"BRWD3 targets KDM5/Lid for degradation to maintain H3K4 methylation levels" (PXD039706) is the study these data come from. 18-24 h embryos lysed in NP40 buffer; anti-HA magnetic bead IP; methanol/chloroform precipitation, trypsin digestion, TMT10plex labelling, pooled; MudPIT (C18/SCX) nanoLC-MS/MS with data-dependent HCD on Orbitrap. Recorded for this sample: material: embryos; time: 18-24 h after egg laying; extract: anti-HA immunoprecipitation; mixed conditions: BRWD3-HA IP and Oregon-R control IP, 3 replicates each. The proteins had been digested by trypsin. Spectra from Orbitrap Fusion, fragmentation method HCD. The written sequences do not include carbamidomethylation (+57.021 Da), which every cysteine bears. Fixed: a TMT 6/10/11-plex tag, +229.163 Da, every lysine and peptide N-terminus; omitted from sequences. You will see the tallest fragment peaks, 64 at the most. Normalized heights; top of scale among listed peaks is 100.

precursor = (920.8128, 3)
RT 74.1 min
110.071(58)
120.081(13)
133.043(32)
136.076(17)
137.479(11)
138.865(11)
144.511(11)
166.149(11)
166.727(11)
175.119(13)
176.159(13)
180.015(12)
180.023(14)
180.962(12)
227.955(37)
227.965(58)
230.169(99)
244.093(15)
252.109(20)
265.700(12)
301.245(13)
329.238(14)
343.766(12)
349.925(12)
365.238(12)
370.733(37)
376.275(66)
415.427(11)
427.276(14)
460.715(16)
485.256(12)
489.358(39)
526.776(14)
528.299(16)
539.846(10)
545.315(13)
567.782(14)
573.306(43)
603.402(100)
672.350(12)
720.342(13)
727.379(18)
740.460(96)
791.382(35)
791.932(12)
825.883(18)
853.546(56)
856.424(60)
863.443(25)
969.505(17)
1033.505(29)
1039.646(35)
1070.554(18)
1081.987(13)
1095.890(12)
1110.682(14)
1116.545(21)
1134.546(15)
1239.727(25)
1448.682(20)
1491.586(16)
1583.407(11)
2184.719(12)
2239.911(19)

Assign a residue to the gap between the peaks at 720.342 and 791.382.
Observed difference: 71.040. Matching residue: alanine (A). Residue mass: 71.037.

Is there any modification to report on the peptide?
Yes, as follows: oxidation on M4.

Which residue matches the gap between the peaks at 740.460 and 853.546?
The gap amounts to 113.086; the matching residue is leucine or isoleucine (L/I) at residue mass 113.084.

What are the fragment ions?
376.275 = y1 +K, 489.358 = y2 +I, 603.402 = y3 +N, 740.460 = y4 +H, 370.733 = y4++, 853.546 = y5 +L, 427.276 = y5++, 1039.646 = y7 +SV, 1110.682 = y8 +A, 1239.727 = y9 +E, 329.238 = b1 +V, 573.306 = b3 +ED, 720.342 = b4 +M(ox), 791.382 = b5 +A, 1033.505 = b7 +EL, 1134.546 = b8 +T, 727.379 = b5-CH4SO, 856.424 = b6-CH4SO, 969.505 = b7-CH4SO, 1070.554 = b8-CH4SO, 1116.545 = b8-H2O, 301.245 = a1, 545.315 = a3, 244.093 = int(NE), 252.109 = int(HN), 110.071 = immonium H, 133.043 = immonium C(cam), 230.169 = whole tag

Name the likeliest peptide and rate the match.
  VEDM(ox)AELTCLNEASVLHNIK, confident, 99%

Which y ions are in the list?
y1, y2, y3, y4, y5, y7, y8 and y9.